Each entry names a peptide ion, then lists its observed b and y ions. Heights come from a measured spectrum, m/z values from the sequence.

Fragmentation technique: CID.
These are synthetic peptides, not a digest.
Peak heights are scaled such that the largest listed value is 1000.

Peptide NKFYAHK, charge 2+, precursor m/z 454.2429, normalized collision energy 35
    147.11 -> 57 "y1+"
    243.15 -> 216 "b2+"
    284.17 -> 36 "y2+"
    355.21 -> 95 "y3+"
    381.19 -> 82 "b6++"
    390.21 -> 333 "b3+"
    397.22 -> 136 "y6++"
    518.27 -> 301 "y4+"
    553.28 -> 64 "b4+"
    624.31 -> 64 "b5+"
    665.34 -> 1000 "y5+"
    761.37 -> 290 "b6+"
    793.44 -> 7 "y6+"

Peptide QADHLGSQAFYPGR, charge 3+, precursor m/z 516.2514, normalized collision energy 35
    165.10 -> 30 "y3++"
    175.12 -> 90 "y1+"
    200.10 -> 21 "b2+"
    232.14 -> 24 "y2+"
    246.63 -> 69 "y4++"
    283.14 -> 107 "b5++"
    315.13 -> 20 "b3+"
    320.17 -> 137 "y5++"
    329.19 -> 604 "y3+"
    355.17 -> 142 "b7++"
    355.68 -> 142 "y6++"
    419.20 -> 265 "b8++"
    419.71 -> 123 "y7++"
    452.19 -> 103 "b4+"
    454.71 -> 529 "b9++"
    463.23 -> 118 "y8++"
    492.26 -> 1000 "y4+"
    528.25 -> 189 "b10++"
    548.28 -> 70 "y10++"
    565.27 -> 43 "b5+"
    609.78 -> 171 "b11++"
    616.81 -> 60 "y11++"
    622.29 -> 79 "b6+"
    639.32 -> 927 "y5+"
    658.31 -> 54 "b12++"
    674.33 -> 290 "y12++"
    686.82 -> 62 "b13++"
    709.33 -> 132 "b7+"
    710.36 -> 506 "y6+"
    837.38 -> 80 "b8+"
    838.42 -> 49 "y7+"
    908.42 -> 94 "b9+"
    925.45 -> 13 "y8+"
    982.47 -> 23 "y9+"
    1055.49 -> 19 "b10+"
    1218.55 -> 5 "b11+"

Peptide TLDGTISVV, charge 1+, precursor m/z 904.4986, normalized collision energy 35
    304.19 -> 7 "y3+"
    330.17 -> 17 "b3+"
    387.19 -> 13 "b4+"
    417.27 -> 23 "y4+"
    488.24 -> 30 "b5+"
    518.32 -> 8 "y5+"
    575.34 -> 44 "y6+"
    601.32 -> 307 "b6+"
    688.35 -> 140 "b7+"
    690.37 -> 40 "y7+"
    787.42 -> 1000 "b8+"